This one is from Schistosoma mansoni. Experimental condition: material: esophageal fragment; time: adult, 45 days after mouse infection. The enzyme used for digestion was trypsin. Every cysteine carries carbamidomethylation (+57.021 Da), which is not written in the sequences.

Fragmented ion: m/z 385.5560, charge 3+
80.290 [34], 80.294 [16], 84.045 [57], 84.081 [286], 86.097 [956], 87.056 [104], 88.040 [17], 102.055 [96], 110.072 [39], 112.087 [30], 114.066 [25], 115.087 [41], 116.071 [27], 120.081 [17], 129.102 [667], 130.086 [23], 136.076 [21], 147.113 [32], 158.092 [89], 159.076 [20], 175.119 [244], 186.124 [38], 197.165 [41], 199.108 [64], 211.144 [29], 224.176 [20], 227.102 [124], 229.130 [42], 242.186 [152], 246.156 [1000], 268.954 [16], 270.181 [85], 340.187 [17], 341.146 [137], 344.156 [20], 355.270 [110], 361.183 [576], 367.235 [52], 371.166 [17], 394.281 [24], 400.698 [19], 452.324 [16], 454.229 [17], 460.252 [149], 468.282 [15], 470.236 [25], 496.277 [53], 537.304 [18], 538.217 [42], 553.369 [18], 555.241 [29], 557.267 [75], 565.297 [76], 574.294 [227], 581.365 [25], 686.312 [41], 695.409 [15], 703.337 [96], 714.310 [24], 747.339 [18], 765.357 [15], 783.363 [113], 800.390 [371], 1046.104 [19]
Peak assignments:
* 175.12 = y1 +R
* 246.16 = y2 +A
* 361.18 = y3 +D
* 460.25 = y4 +V
* 574.29 = y5 +N
* 703.34 = y6 +E
* 800.39 = y7 +P
* 400.70 = y7(2+)
* 242.19 = b2 +IK
* 355.27 = b3 +I
* 452.32 = b4 +P
* 581.37 = b5 +E
* 695.41 = b6 +N
* 158.09 = y1-NH3
* 229.13 = y2-NH3
* 344.16 = y3-NH3
* 557.27 = y5-NH3
* 686.31 = y6-NH3
* 783.36 = y7-NH3
* 224.18 = b2-H2O
* 553.37 = a5
* 199.11 = PE-CO internal
* 211.14 = IP internal
* 227.10 = PE internal
* 340.19 = IPE internal
* 341.15 = PEN internal
* 454.23 = IPEN internal
* 468.28 = KIPE internal
* 555.24 = PENVD internal
* 84.05 = imm. E-H2O
* 84.08 = imm. K-NH3
* 86.10 = imm. L/I
* 87.06 = imm. N
* 88.04 = imm. D
* 102.06 = imm. E
* 112.09 = imm. R-NH3
Peptide: IKIPENVDAR (98%)
PTMs: none; Theoretical neutral mass: 1153.6455 Da; Explained intensity: 78%; Bond coverage: 8 of 9; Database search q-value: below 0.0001; Neutral mass: 1153.646 Da; Order not shown by the fragments: I1-K2